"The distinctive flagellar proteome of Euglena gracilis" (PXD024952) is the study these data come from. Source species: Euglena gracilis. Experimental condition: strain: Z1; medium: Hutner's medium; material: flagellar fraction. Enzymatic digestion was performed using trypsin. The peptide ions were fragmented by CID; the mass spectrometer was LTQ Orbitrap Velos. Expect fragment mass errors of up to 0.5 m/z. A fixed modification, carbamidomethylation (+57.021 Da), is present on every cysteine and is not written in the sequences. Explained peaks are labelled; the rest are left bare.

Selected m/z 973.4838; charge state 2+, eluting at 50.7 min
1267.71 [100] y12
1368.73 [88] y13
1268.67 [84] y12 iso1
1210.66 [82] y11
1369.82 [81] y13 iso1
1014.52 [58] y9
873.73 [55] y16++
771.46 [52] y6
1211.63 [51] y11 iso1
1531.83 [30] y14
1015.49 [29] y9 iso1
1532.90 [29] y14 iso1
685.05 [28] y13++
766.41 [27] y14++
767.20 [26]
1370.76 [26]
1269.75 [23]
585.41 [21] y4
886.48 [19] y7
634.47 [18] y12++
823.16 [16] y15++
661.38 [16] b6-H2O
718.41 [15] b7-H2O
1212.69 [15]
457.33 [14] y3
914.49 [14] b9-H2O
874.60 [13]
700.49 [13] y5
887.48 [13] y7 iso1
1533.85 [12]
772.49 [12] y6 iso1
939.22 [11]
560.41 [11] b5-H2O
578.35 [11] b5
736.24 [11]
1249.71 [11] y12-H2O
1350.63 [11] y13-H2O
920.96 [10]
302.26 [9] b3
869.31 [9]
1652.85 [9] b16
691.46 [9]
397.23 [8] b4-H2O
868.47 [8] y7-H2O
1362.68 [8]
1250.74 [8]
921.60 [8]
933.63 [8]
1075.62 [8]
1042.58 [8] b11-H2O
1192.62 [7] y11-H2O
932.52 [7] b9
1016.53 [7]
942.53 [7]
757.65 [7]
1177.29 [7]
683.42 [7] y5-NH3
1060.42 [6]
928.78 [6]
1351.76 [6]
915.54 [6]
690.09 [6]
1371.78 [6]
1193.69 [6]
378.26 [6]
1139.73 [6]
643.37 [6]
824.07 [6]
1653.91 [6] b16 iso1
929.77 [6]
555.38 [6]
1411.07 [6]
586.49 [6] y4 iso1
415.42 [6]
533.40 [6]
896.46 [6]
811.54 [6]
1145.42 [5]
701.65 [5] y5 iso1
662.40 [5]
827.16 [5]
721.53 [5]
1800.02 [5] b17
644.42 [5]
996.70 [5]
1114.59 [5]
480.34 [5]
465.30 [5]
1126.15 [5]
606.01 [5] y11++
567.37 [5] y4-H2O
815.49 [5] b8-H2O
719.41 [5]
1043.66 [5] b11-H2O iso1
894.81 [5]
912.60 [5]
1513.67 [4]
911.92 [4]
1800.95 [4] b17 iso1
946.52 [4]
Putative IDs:
  AETLYTGPVGADADKYFK [0.99]
Formula: C89H132N20O29
Monoisotopic mass: 1944.9469 Da
Cleavages seen: 14 of 17
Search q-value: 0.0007
Protein match: Elongation factor 2 (EF2, Q9M655)
Residues: 320-337
Precursor neutral mass: 1944.953 Da